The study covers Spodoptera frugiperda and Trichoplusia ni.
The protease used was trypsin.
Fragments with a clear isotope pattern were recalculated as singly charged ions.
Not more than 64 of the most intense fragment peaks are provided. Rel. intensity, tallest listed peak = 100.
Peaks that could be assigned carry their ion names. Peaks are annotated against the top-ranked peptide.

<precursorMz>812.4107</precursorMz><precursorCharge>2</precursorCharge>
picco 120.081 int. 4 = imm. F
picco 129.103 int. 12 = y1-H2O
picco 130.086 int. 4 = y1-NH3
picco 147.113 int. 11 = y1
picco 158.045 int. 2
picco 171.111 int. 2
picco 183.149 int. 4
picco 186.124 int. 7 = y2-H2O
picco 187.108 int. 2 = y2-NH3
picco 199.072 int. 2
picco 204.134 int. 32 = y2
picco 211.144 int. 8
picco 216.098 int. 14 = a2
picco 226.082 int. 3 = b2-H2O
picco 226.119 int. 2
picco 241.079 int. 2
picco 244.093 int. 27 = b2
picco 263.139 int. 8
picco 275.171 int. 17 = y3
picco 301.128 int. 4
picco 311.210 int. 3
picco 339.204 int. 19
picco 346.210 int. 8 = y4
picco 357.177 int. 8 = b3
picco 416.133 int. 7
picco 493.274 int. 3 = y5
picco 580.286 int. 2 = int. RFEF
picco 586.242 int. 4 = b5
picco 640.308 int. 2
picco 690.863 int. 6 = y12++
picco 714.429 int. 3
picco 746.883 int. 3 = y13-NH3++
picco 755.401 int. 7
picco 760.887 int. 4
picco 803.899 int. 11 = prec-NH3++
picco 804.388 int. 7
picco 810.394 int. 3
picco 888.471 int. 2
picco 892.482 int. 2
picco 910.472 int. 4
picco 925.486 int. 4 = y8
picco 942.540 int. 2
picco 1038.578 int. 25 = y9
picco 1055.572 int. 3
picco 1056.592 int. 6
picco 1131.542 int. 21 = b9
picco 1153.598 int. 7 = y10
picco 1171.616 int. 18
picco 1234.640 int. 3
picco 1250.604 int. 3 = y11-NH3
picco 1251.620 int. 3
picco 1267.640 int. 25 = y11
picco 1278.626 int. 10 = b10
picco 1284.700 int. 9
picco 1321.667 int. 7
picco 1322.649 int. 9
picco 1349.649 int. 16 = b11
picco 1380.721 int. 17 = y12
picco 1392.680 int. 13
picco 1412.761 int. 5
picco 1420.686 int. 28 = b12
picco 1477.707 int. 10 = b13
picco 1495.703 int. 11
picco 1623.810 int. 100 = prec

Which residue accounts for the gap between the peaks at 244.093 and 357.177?
The peaks are 113.084 apart, matching leucine or isoleucine (L/I) with residue mass 113.084.

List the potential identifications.
#1 NELNDIRFEFAAGK - 99%

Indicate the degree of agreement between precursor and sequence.
+1.0 ppm, based on a calculated m/z of 812.4099.

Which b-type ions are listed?
b2, b3, b5, b9, b10, b11, b12 and b13.

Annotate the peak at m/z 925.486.
The ion y8 gives the peak at m/z 925.486; it corresponds to the last 8 residues (RFEFAAGK), charge 1+.